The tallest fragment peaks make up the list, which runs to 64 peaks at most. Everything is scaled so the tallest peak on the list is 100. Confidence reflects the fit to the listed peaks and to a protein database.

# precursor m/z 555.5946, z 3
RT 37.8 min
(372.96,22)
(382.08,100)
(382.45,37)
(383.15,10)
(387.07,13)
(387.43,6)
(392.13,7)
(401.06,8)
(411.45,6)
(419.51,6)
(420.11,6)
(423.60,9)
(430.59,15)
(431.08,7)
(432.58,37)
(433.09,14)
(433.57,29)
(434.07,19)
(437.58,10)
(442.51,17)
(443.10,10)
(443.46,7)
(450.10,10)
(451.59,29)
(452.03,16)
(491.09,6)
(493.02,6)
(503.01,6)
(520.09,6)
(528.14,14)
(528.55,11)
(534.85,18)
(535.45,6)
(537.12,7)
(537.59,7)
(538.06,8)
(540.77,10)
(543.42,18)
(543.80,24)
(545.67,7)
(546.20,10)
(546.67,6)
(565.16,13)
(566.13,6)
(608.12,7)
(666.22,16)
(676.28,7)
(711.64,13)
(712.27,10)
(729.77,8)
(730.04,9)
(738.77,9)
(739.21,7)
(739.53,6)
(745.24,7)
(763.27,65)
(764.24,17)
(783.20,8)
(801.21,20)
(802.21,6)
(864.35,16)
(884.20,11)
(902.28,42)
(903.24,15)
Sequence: TSQM(+15.99)HSITPTDFAGR (90%)
Mods: oxidation on M4
Molecular formula: C69H109N21O25S
Monoisotopic mass: 1663.7624 Da
Precursor mass error: -0.3 ppm
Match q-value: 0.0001
Measured neutral mass: 1663.762 Da
Identified fragments: y4 450.10, y5 565.16, y6 666.22, y7 763.27, y7++ 382.08, y8 864.35, y8++ 432.58, y13++ 738.77, b7 801.21, b8 902.28, b8++ 451.59, y5 M+1 566.13, y7 M+1 764.24, b7 M+1 802.21, b8 M+1 903.24

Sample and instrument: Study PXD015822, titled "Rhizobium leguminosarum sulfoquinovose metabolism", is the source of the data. The sample originates from Rhizobium cf. leguminosarum. Experimental condition: material: whole cell lysate; treatment: sulfoquinovose. Digestion of the proteins employed trypsin. MS instrument: LTQ Orbitrap Elite | fragmentation: CID. Fragment tolerance: 0.5 m/z.